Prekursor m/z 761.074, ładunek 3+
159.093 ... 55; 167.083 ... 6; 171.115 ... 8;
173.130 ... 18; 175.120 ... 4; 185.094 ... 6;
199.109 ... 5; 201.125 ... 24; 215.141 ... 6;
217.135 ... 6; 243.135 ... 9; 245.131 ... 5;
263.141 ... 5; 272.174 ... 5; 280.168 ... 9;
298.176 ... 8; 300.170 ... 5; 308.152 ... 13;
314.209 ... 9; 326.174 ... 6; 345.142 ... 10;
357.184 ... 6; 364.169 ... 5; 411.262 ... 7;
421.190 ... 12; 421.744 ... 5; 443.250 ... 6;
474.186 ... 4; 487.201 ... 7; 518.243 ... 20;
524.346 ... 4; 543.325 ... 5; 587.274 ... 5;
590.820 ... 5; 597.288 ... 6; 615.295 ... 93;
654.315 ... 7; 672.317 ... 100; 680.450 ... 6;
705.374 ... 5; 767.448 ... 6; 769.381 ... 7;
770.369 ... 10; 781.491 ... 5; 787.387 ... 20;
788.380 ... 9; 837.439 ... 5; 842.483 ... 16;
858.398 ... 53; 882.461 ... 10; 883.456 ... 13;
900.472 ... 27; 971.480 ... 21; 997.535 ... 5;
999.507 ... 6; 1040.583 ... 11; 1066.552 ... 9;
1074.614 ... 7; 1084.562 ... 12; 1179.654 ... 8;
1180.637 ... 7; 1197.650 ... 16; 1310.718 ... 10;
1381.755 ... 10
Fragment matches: y3 (364.169) | y4 (421.190) | y5 (518.243) | y6 (615.295) | y6++ (308.152) | y7 (672.317) | y8 (858.398) | y9 (971.480) | b2 (201.125) | b3 (314.209) | b4 (443.250) | b7 (787.387) | b8 (900.472) | b9 (997.535) | b10 (1084.562) | b11 (1197.650) | b12 (1310.718) | y11-NH3 (1180.637) | y11-NH3++ (590.820) | b7-H2O (769.381) | b7-NH3 (770.369) | b8-H2O (882.461) | b8-NH3 (883.456) | b10-H2O (1066.552) | a2 (173.130) | int(PS-H2O) (167.083) | int(PS) (185.094) | int(LE-CO) (215.141) | int(LE) (243.135) | int(IPS-H2O) (280.168) | int(IPS) (298.176) | int(LW) (300.170) | int(ETN) (345.142) | int(IPSL) (411.262) | int(ETNE) (474.186) | int(PSLIL) (524.346) | immonium W (159.093)
Call: SLLETNEIPSLILWGPPGC(cam)GK, firm
Modified residues: carbamidomethylation on C19 | Monoisotopic mass: 2280.1824 Da | Matched intensity: 79% | Backbone bonds with an ion: 15 of 20 | From protein: ATPase WRNIP1 (WRNIP1, Q96S55) | Residues: 254-274

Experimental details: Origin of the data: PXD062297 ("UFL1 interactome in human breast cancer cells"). Source species: Homo sapiens. Recorded for this sample: strain: MDA-MB-231; material: cells; genotype: stable expression of Flag-UFL1; treatment: MG132; anti-Flag pull-down of Flag-UFL1; time: 6 h MG132; extract: anti-Flag immunoprecipitate, in-gel tryptic digest. Proteolysis was carried out with trypsin. Which instrument and fragmentation? Q Exactive and HCD.